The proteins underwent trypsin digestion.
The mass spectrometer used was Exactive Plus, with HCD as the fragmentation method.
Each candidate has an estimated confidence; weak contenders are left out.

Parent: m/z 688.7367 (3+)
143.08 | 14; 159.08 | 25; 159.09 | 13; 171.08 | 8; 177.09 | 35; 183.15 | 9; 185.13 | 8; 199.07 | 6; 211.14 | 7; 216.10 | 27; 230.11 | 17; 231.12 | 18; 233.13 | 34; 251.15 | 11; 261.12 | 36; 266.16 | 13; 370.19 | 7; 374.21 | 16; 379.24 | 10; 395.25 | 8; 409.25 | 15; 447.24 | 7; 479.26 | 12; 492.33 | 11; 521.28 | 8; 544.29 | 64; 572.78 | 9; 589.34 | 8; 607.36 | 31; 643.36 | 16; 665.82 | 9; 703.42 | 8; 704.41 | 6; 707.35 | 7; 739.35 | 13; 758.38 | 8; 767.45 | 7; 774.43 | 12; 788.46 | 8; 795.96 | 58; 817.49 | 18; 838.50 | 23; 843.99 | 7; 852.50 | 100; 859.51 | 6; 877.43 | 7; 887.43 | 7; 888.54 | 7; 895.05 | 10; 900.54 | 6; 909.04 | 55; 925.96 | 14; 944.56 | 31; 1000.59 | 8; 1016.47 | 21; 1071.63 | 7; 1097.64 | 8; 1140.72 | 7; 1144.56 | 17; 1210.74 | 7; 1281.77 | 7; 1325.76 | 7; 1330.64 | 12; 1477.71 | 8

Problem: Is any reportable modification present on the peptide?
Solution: No modification to report.

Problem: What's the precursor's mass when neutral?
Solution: 2063.188 Da, which is the difference m/z − 1.00728 multiplied by 3.

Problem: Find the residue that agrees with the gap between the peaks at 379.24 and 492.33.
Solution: With a residue mass of 113.08, leucine or isoleucine (L/I) matches the gap of 113.09.

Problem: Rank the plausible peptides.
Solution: KHLIDPLPLLHQQGLLAAS
Certainty: 0.99
Other possibilities: none in contention

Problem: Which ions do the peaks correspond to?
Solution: 143.08 [internal AA], 159.08 [y2-H2O], 177.09 [y2], 183.15 [internal PL-CO], 185.13 [internal LA], 211.14 [internal PL], 230.11 [y3-H2O], 251.15 [internal HL], 266.16 [b2], 379.24 [b3], 409.25 [b7^2+], 479.26 [internal HLID], 492.33 [b4], 589.34 [b5-H2O], 607.36 [b5], 703.42 [b12^2+], 704.41 [b6], 767.45 [b13^2+], 795.96 [b14^2+], 817.49 [b7], 843.99 [b15-NH3^2+], 852.50 [b15^2+], 909.04 [b16^2+], 944.56 [b17^2+], 1140.72 [b10]
Another precursor seems to contribute: TNPYIFWKEEDVPGGWK, 3+, precursor 689.34. Ions: 216.10 [b2], 447.24 [y4], 544.29 [y5], 643.36 [y6], 758.38 [y7], 887.43 [y8], 1016.47 [y9], 1144.56 [y10], 1330.64 [y11], 1477.71 [y12]